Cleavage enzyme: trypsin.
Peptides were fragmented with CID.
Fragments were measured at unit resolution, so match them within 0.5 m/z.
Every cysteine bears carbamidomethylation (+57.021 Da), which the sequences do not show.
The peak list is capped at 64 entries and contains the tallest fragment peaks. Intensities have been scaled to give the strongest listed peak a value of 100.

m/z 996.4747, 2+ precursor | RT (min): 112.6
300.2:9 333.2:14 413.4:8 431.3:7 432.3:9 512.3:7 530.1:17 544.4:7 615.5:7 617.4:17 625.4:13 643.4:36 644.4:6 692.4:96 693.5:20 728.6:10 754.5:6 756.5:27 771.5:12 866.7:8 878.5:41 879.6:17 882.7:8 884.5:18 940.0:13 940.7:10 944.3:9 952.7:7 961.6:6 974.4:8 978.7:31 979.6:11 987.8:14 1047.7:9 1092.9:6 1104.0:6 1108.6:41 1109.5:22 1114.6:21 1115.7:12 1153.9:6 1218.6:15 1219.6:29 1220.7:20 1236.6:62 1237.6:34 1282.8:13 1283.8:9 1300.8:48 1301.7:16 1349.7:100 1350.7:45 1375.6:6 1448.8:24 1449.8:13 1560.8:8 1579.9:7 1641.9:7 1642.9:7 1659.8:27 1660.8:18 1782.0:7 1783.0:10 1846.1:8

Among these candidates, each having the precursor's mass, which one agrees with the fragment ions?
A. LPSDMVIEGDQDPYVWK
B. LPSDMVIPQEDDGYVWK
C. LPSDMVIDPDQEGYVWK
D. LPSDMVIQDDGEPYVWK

Choice D (LPSDMVIQDDGEPYVWK). Per candidate, the matched b and y ions number 17 for A, 16 for B, 16 for C and 21 for D.

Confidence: 99%
Assigned peaks: 1349.7 = y11 | 692.4 = y5 | 1236.6 = y10 | 1300.8 = b12 | 1350.7 = y11 isotope | 1108.6 = y9 | 878.5 = y7 | 643.4 = b6 | 1237.6 = y10 isotope | 1219.6 = y10-NH3 | 1659.8 = b15 | 756.5 = b7 | 1448.8 = y12 | 1109.5 = y9 isotope | 1114.6 = b10 | 693.5 = y5 isotope | 1220.7 = y10-NH3 isotope | 884.5 = b8 | 1660.8 = b15 isotope | 879.6 = y7 isotope | 1301.7 = b12 isotope | 1218.6 = y10-H2O | 987.8 = precursor-H2O^2+ | 333.2 = y2 | 940.0 = y16^2+ | 1449.8 = y12 isotope | 625.4 = b6-H2O | 1282.8 = b12-H2O | 1115.7 = b10 isotope | 1783.0 = y15 isotope | 728.6 = a7 | 432.3 = y3 | 1283.8 = b12-H2O isotope | 1560.8 = b14 | 413.4 = b4 | 866.7 = b8-H2O | 1782.0 = y15 | 544.4 = b5 | 1641.9 = b15-H2O | 1579.9 = y13 | 615.5 = a6 | 644.4 = b6 isotope